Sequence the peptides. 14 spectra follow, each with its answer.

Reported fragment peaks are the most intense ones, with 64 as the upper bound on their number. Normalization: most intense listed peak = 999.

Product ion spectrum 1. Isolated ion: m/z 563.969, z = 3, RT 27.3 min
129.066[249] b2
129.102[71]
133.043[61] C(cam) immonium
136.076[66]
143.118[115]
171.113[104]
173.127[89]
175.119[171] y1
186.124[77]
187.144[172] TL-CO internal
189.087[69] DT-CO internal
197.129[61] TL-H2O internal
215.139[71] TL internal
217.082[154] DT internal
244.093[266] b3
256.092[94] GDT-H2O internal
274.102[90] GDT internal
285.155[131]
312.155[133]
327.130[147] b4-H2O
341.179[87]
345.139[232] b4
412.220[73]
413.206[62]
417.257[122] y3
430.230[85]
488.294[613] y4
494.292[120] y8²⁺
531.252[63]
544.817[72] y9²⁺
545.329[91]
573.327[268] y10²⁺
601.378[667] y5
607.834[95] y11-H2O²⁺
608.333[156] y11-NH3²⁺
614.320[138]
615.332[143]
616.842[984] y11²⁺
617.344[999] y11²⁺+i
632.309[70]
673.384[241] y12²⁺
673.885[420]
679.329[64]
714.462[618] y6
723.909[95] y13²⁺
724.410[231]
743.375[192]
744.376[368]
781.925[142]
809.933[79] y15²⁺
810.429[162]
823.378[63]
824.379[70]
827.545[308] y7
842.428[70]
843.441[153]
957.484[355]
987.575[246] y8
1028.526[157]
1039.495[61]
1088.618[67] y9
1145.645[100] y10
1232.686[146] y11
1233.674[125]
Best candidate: AGDTLSGTC[Carbamidomethyl]LLIANKR
Match confidence: 99%
Formula: C70H124N22O24S | Calculated monoisotopic mass: 1688.8880 Da | Order taken from the database: N14-K15

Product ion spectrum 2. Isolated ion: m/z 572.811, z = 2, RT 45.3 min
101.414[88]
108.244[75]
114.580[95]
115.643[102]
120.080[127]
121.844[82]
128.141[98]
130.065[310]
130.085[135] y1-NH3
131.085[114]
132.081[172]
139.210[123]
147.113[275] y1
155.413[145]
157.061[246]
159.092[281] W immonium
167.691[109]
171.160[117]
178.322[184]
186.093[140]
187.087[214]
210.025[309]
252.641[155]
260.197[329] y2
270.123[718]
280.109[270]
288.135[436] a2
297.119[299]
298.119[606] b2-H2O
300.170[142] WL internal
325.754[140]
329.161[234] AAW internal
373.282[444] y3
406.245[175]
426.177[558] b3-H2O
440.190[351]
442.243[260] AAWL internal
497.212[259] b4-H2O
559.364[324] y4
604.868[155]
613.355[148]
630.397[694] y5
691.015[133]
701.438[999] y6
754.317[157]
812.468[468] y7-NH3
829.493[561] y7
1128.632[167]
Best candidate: EWQAAWLLK
Match confidence: 99%
Formula: C56H81N13O13 | Calculated monoisotopic mass: 1143.6077 Da | Order taken from the database: E1-W2

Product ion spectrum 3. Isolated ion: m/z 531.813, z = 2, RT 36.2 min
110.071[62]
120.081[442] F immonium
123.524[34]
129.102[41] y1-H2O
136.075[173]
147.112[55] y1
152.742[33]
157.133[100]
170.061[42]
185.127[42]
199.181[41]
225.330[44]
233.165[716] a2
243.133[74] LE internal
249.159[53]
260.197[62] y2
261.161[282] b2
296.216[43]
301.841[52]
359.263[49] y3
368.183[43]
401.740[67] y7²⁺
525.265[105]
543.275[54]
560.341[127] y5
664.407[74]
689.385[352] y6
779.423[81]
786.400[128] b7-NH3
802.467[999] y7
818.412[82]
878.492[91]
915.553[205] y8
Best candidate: FLLENSVLK
Match confidence: 99%
Formula: C50H83N11O14 | Calculated monoisotopic mass: 1061.6121 Da | Order taken from the database: N5-S6

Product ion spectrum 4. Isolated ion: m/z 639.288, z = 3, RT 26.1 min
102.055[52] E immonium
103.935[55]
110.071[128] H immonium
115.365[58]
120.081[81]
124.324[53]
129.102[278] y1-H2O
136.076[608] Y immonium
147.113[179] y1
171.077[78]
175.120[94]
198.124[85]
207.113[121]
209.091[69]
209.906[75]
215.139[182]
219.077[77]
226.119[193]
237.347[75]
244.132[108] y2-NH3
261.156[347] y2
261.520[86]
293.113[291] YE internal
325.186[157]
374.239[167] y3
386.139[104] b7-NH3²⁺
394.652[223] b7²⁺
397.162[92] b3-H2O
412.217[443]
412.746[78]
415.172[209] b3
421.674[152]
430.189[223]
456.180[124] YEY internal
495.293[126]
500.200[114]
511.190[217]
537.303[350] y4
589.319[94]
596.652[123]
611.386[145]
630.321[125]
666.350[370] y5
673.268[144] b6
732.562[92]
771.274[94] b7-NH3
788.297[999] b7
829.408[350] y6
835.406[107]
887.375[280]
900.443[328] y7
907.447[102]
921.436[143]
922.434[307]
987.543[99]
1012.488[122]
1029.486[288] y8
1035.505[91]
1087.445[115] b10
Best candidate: NYHSGNDVEAYEYLNK
Match confidence: 99%
Formula: C84H118N22O30 | Calculated monoisotopic mass: 1914.8384 Da | Order taken from the database: N1-H3, S4-N6

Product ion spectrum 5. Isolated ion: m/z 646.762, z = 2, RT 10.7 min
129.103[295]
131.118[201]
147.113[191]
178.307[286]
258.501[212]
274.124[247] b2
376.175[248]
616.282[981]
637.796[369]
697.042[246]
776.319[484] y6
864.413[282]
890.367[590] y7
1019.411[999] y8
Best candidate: LC[Carbamidomethyl]ENC[Carbamidomethyl]PSC[Carbamidomethyl]PR
Match confidence: 90%
Formula: C49H81N17O18S3 | Calculated monoisotopic mass: 1291.5108 Da | Order taken from the database: L1-C2, C5-R10

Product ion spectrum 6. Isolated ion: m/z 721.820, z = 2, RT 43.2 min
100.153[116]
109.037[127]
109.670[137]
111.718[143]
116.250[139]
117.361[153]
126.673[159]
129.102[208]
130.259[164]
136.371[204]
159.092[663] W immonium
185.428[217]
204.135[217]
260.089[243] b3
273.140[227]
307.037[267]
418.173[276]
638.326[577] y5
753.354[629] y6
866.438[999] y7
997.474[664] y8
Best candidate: SGDWMIDYVSNR
Match confidence: 90%
Formula: C62H91N17O21S | Calculated monoisotopic mass: 1441.6296 Da | Order taken from the database: S1-D3, Y8-R12

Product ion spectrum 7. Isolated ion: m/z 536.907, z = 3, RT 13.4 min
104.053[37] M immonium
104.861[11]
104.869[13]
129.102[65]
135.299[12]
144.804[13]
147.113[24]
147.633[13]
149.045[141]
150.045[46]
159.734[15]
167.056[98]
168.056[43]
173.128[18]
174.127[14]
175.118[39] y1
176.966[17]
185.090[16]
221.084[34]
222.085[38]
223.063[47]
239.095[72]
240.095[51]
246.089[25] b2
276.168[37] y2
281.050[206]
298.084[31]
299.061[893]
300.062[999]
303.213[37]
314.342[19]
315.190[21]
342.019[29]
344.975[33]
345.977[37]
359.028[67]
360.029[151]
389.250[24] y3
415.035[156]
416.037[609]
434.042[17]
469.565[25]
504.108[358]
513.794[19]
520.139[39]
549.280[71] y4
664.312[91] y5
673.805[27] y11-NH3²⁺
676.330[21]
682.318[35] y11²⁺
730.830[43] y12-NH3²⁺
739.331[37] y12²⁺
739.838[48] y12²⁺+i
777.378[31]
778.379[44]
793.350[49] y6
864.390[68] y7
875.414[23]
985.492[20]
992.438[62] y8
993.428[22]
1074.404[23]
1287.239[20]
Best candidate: MNNEKQAEDC[Carbamidomethyl]ITR
Match confidence: 90%
Formula: C62H105N21O25S2 | Calculated monoisotopic mass: 1607.7032 Da | Order taken from the database: N3-K5

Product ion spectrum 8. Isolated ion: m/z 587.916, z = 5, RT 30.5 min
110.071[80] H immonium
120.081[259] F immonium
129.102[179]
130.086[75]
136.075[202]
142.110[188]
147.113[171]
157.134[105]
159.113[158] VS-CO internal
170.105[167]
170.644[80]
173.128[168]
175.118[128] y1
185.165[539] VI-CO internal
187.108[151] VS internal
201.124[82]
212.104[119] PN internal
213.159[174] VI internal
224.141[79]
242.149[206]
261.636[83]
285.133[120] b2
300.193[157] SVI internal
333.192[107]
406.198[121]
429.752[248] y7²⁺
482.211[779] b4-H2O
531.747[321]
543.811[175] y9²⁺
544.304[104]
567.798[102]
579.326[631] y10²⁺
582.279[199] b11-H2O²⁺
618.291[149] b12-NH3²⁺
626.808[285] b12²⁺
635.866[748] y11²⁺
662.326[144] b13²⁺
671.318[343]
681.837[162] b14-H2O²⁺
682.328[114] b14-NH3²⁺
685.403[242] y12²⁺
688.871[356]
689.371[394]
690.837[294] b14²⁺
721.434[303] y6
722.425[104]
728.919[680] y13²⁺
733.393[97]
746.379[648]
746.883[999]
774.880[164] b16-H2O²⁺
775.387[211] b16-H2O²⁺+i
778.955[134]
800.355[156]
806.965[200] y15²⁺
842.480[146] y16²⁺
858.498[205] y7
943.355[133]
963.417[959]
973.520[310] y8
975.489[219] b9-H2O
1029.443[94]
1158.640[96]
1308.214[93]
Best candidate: HFNTGPKPNSTAAGVSVIALDHGFTIKR
Match confidence: 90%
Formula: C131H207N39O38 | Calculated monoisotopic mass: 2934.5464 Da | Order taken from the database: H1-F2, N3-A12, G23-K27

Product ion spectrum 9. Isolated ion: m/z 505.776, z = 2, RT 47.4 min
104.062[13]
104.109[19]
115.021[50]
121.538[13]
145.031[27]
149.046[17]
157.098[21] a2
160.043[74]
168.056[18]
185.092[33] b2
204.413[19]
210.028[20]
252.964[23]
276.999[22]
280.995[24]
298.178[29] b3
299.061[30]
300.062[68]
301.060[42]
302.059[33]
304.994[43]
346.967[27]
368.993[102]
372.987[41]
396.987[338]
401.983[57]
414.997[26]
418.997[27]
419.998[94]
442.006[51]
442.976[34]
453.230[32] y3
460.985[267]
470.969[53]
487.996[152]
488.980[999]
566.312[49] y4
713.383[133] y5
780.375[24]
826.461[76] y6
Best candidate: SPLFIFMR
Match confidence: 90%
Formula: C49H75N11O10S | Calculated monoisotopic mass: 1009.5419 Da | Order taken from the database: S1-P2, F6-R8

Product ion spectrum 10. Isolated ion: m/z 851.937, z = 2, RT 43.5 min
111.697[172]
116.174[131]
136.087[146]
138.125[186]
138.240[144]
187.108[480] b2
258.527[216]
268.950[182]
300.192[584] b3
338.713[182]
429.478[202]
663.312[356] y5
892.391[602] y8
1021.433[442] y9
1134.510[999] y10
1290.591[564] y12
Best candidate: SVIIGVIEGGDVMEER
Match confidence: 90%
Formula: C72H123N19O26S | Calculated monoisotopic mass: 1701.8607 Da | Order taken from the database: S1-V2, G5-V6, G9-D11, V12-R16

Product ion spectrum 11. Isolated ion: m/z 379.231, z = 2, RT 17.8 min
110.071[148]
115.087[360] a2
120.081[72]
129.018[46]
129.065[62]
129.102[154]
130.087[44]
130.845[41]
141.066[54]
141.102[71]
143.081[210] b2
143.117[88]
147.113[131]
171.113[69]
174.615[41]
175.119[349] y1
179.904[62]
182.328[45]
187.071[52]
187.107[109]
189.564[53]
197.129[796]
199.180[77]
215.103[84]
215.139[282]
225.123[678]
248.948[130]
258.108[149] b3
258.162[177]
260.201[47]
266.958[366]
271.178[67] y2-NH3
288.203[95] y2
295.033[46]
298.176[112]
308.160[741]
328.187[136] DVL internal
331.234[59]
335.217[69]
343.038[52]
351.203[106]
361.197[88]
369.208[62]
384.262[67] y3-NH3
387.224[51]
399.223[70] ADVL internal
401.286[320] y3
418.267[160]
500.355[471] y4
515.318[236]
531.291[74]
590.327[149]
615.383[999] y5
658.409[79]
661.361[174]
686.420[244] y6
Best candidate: AADVLLR
Match confidence: 99%
Formula: C33H60N10O10 | Calculated monoisotopic mass: 756.4494 Da | Order taken from the database: none

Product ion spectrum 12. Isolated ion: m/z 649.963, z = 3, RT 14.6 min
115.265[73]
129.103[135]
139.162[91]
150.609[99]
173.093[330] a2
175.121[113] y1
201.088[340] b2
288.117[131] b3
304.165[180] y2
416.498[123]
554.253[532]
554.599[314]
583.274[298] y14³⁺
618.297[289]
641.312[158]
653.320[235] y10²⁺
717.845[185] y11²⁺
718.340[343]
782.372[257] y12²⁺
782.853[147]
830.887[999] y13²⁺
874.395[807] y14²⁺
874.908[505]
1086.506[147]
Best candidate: AESPEEVAC[Carbamidomethyl]RKEEEER
Match confidence: 90%
Formula: C77H126N24O33S | Calculated monoisotopic mass: 1946.8640 Da | Order taken from the database: A1-E2, V7-E14

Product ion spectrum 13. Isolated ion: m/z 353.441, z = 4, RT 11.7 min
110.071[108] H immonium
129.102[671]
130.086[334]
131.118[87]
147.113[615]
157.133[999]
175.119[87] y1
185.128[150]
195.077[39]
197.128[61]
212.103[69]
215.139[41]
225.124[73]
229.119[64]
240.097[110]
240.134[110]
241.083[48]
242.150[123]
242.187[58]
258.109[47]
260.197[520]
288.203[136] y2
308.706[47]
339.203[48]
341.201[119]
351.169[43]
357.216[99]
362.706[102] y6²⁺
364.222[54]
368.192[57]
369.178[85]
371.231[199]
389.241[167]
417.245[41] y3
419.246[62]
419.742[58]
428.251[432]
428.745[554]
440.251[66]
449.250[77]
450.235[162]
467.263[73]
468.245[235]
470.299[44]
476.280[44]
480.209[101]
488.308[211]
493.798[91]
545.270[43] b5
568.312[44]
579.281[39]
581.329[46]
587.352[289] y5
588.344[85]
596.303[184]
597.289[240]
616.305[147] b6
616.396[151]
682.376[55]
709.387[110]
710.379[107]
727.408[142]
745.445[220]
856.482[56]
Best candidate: ADRTTAAHGLELR
Match confidence: 90%
Formula: C58H99N21O20 | Calculated monoisotopic mass: 1409.7375 Da | Order taken from the database: A1-T5, G9-L10

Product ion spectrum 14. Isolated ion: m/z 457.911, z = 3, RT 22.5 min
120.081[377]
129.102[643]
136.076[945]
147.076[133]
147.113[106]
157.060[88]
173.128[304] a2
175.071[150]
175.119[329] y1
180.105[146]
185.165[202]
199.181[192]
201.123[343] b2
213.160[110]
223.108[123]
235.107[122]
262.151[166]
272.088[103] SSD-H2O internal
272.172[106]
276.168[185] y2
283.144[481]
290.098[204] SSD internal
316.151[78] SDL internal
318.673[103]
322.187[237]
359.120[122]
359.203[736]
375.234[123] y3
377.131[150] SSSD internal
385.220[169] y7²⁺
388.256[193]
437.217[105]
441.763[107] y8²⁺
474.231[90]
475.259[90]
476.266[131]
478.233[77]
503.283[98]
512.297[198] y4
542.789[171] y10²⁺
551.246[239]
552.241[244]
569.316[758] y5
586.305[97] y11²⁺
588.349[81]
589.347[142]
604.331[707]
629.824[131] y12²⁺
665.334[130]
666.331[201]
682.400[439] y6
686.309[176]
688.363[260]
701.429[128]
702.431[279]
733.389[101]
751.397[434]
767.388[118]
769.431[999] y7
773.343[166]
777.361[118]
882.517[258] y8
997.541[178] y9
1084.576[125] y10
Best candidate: ISSSDLSLGHVTR
Match confidence: 99%
Formula: C57H98N18O21 | Calculated monoisotopic mass: 1370.7154 Da | Order taken from the database: none

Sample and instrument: In terms of species, the sample is from Homo sapiens. The study asks how macrophage DCLK1 promotes atherosclerosis. Proteins binding DCLK1 were identified by anti-Flag co-immunoprecipitation from 293T cells transfected with Flag-DCLK1, with IgG as negative control, followed by LC-MS/MS. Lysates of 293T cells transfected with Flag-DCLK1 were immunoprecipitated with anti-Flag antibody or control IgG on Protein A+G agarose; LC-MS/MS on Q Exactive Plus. Sample details: strain: HEK293T; material: cell lysate immunoprecipitate; genotype: Flag-DCLK1 overexpression; extract: co-immunoprecipitation. The protease here was trypsin. Spectra from Q Exactive Plus, fragmentation method HCD.